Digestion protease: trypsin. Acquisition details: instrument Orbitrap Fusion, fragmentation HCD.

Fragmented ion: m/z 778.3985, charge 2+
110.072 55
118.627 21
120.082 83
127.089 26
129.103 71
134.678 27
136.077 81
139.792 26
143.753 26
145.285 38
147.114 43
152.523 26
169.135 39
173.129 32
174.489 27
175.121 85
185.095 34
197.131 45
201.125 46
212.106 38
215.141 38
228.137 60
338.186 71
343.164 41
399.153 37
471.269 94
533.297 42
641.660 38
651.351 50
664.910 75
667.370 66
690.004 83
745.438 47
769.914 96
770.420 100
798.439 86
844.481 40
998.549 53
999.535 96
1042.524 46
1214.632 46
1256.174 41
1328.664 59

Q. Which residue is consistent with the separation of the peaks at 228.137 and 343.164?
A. The residue mass of aspartate (D) is 115.027, which matches the gap of 115.027.

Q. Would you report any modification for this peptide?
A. No, none to report.

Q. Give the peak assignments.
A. 175.121 y1 +R, 338.186 y2 +Y, 651.351 y5 +LAE, 998.549 y8 +SLF, 1328.664 y11 +DSQ, 228.137 b2 +IN, 343.164 b3 +D, 120.082 imm F, 136.077 imm Y

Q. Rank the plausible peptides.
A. INDSQSLFLAEYR
Certainty: very high, 99%
Runners-up: none

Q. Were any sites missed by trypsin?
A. The peptide contains none.